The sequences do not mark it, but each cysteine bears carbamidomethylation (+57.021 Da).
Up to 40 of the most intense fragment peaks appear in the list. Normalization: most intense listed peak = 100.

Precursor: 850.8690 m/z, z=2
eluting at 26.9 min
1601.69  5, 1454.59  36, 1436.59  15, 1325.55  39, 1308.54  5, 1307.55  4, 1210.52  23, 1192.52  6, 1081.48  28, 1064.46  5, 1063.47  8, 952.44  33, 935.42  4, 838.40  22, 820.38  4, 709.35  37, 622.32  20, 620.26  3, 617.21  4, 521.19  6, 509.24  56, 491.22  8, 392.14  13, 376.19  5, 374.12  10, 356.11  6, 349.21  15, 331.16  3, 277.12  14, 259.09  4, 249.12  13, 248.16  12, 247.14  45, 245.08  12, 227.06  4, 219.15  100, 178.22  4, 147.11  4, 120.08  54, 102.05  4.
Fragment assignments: 147.11 is y1 +K, 248.16 is y2 +T, 349.21 is y3 +T, 509.24 is y4 +C, 622.32 is y5 +I, 709.35 is y6 +S, 838.40 is y7 +E, 952.44 is y8 +N, 1081.48 is y9 +E, 1210.52 is y10 +E, 1325.55 is y11 +D, 1454.59 is y12 +E, 247.14 is b2 +VF, 376.19 is b3 +E, 491.22 is b4 +D, 620.26 is b5 +E, 1192.52 is b10, 820.38 is y7-H2O, 935.42 is y8-NH3, 1063.47 is y9-H2O, 1064.46 is y9-NH3, 1307.55 is y11-H2O, 1308.54 is y11-NH3, 1436.59 is y12-H2O, 219.15 is a2, 227.06 is internal-ED-H2O, 245.08 is internal-ED, 249.12 is internal-FE-CO, 259.09 is internal-EE, 277.12 is internal-FE, 356.11 is internal-EDE-H2O, 374.12 is internal-EDE, 392.14 is internal-FED, 521.19 is internal-FEDE, 102.05 is imm E, 120.08 is imm F
Matches:
1) VFEDEENESICTTK (high, 99%)
Elemental formula: C70H109N17O30S; Precursor error: -0.7 ppm; Intensity explained: 98%; Residues whose order the peaks leave open: V1-F2

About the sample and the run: The sample: run type: standard. Fragmentation = HCD. No biological sample was used; the peptides were synthesised.